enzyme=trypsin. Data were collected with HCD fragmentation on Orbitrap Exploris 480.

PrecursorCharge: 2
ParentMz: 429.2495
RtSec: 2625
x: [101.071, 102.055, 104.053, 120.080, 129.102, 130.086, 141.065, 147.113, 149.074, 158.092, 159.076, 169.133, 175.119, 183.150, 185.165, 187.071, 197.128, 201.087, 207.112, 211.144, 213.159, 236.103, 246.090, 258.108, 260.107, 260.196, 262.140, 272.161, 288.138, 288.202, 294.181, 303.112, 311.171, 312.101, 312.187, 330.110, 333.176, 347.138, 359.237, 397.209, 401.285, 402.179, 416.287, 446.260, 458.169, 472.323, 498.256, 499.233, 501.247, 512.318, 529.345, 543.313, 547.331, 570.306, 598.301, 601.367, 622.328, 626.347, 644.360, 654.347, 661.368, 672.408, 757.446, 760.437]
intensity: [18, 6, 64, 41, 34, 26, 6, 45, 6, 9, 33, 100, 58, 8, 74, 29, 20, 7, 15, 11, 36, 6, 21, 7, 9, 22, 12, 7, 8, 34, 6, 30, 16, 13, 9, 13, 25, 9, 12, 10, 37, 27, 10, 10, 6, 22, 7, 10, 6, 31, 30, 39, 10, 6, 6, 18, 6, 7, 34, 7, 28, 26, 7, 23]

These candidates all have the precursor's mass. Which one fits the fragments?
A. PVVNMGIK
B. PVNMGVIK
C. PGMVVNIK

The answer is B.

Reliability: firm, 99%
Fragment matches: a2 = 169.133, immonium M = 104.053, y1 = 147.113, y1-H2O = 129.102, internal NMG = 303.112, y6 = 661.368, internal VNMG = 402.179, y1-NH3 = 130.086, y7 = 760.437, y2 = 260.196, b2 = 197.128, b3 = 311.171, y4 = 416.287, y5 = 547.331, b5 = 499.233, internal MGV = 288.138, b6 = 598.301, a6 = 570.306